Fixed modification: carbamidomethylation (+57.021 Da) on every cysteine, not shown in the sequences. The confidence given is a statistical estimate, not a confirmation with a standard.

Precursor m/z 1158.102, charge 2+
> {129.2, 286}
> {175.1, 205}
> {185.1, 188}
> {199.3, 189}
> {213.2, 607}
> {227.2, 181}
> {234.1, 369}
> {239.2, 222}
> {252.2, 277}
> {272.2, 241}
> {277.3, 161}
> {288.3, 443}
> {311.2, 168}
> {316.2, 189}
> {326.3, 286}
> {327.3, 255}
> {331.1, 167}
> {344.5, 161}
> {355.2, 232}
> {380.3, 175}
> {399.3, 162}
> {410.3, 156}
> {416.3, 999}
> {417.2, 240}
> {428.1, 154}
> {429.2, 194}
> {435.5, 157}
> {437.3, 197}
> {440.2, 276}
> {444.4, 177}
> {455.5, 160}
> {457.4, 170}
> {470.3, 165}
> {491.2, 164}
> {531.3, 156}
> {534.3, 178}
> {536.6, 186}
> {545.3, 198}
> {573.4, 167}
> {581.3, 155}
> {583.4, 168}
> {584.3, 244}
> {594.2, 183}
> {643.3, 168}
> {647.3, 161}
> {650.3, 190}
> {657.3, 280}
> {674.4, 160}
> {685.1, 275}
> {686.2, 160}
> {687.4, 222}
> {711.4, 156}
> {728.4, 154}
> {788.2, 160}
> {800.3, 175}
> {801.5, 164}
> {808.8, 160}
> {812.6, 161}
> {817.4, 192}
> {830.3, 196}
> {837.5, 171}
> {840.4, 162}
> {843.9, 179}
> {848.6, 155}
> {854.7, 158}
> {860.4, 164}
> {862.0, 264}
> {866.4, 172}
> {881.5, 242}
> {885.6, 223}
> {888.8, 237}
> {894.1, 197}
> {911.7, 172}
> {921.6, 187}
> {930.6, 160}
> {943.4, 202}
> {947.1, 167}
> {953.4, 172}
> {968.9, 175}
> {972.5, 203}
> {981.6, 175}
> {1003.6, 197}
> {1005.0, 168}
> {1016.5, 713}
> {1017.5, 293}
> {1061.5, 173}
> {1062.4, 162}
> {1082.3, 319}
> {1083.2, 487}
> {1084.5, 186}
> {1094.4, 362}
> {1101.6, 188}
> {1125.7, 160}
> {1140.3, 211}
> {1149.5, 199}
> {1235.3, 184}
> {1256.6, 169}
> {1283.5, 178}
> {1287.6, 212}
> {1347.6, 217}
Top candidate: VLIMHGGLFSEDGVTLDDIRK (0.90)
Modifications: none
Backbone bonds with an ion: 9 of 20
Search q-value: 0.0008
Protein match: Serine/threonine-protein phosphatase 5 (PPP5C, P53041)
Protein positions: 348-368
Organism: Homo sapiens
Order not shown by the fragments: V1-L2, G6-F9, S10-D12, G13-V14, T15-D17, I19-K21
Fragment assignments:
- y3, 416.3
- y9, 1016.5
- b2, 213.2
- y9 13C, 1017.5
- y1-H2O, 129.2
- b3, 326.3
- y3 13C, 417.2
- y12, 1347.6
- a2, 185.1
- b5, 594.2
- b4, 457.4
- y7, 860.4
- y3-NH3, 399.3
- y4, 531.3

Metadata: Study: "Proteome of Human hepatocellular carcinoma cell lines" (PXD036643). In terms of species, the sample is from Homo sapiens. Recorded for this sample: run type: fraction series; strain: HCCLM3; material: cultured cells; health: hepatocellular carcinoma; medium: DMEM with 10% fetal bovine serum; extract: whole-cell lysate tryptic peptides, high-pH reversed-phase fractionated; fraction: 6. Proteins were subjected to digestion with trypsin. Spectra were recorded on Q Exactive HF using HCD fragmentation. Fragment masses are of low resolution, good to about 0.5 m/z.